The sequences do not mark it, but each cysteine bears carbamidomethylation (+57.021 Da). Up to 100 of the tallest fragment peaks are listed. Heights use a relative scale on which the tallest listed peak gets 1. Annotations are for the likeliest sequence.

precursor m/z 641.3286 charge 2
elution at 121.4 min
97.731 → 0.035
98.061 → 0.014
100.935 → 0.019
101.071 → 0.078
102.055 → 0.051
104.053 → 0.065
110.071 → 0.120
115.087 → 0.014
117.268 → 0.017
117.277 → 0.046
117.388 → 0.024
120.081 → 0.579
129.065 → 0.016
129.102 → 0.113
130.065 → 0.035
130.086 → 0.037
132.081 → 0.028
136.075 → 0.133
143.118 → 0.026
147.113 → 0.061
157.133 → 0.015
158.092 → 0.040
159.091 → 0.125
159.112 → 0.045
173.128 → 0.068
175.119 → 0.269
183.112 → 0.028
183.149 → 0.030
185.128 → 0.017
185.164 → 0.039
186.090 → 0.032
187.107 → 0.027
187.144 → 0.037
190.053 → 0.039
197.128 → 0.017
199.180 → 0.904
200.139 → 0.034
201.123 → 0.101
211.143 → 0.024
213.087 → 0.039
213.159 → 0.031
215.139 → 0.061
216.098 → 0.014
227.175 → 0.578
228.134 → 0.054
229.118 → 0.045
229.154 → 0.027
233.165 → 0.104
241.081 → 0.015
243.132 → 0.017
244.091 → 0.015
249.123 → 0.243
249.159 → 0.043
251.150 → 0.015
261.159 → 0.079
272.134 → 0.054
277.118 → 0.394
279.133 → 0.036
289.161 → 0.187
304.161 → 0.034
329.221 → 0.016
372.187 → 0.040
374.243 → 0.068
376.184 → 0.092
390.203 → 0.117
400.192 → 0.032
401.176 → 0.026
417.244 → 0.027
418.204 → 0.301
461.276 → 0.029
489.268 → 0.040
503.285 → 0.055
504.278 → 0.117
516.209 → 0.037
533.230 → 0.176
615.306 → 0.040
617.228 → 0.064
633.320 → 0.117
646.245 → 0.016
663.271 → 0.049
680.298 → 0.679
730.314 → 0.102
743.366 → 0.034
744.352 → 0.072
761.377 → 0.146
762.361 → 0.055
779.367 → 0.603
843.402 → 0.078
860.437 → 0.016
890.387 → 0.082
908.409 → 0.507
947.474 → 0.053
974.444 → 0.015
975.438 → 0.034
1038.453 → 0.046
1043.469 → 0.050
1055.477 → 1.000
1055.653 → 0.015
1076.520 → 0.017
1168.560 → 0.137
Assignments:
- immonium E, 102.055
- immonium F, 120.081
- y1-NH3, 158.092
- y1, 175.119
- a2, 199.180
- int. EV-CO, 201.123
- int. EN-CO, 216.098
- b2, 227.175
- int. EV, 229.118
- int. LF-CO, 233.165
- int. EN, 244.091
- int. FE-CO, 249.123
- int. LF, 261.159
- y2-NH3, 272.134
- int. FE, 277.118
- y2, 289.161
- b3, 374.243
- int. FEV, 376.184
- int. LFE, 390.203
- y3-H2O, 400.192
- y3-NH3, 401.176
- y3, 418.204
- int. LFEV, 489.268
- b4, 503.285
- y4-NH3, 516.209
- y4, 533.230
- y5-NH3, 663.271
- y5, 680.298
- y6, 779.367
- y7, 908.409
- y8-NH3, 1038.453
- y8, 1055.477
- y9, 1168.560
Peptide: ILFEVFDENR
Confidence in the match: 0.65
Lower-ranked matches: LLFEVFDENR (0.35)

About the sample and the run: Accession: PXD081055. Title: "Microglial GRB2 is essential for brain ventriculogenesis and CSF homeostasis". Material from Mus musculus was analysed. The sample: material: whole brain; genotype: wild type (Grb2 fl/fl control). Cleavage enzyme: trypsin. The measurements used Q Exactive Plus as the mass spectrometer and HCD for fragmentation.